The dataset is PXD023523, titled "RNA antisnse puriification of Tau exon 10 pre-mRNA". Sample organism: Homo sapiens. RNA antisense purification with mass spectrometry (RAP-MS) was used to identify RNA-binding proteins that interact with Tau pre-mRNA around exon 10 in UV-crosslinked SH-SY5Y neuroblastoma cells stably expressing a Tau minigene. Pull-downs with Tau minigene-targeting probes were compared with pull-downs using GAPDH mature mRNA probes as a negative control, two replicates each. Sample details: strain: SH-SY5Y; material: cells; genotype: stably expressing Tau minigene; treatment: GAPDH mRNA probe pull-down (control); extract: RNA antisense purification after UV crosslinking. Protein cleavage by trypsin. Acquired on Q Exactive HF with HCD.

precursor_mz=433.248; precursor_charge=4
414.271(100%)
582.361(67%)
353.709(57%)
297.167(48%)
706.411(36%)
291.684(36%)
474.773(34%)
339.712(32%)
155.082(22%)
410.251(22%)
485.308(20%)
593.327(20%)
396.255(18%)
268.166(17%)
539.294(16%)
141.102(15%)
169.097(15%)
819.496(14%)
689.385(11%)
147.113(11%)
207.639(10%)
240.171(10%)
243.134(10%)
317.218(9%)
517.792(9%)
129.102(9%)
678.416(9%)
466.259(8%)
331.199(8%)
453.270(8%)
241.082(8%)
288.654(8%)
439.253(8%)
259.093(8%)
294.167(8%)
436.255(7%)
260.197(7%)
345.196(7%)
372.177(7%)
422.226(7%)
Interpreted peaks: 147.11 (y1), 260.20 (y2), 317.22 (y3), 414.27 (y4), 207.64 (y4²⁺), 485.31 (y5), 582.36 (y6), 291.68 (y6²⁺), 294.17 (b2), 422.23 (b3), 593.33 (b4), 297.17 (b4²⁺), 706.41 (b5), 353.71 (b5²⁺), 819.50 (b6), 410.25 (b6²⁺), 474.77 (b7²⁺), 539.29 (b8²⁺), 129.10 (y1-H2O), 288.65 (b4-NH3²⁺), 689.39 (b5-NH3), 345.20 (b5-NH3²⁺), 466.26 (b7-NH3²⁺), 678.42 (a5), 141.10 (int. AP-CO), 155.08 (int. PG), 169.10 (int. AP), 241.08 (int. EE-H2O), 243.13 (int. IE), 259.09 (int. EE), 268.17 (int. PGI), 372.18 (int. IEE), 436.26 (int. PAPGI)
ID: RHQK[+43.0058]IIEEAPAPGIK [fairly high]
Modified residues: carbamylation on K4
Elemental formula: C76H128N24O22
Backbone bonds with an ion: 13 of 14
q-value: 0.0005
Protein match: Methylcrotonoyl-CoA carboxylase subunit alpha, mitochondrial (MCCC1, Q96RQ3)
Residues: 281-295
Taxon: Homo sapiens
Neutral mass: 1728.963 Da
Order not shown by the fragments: R1-H2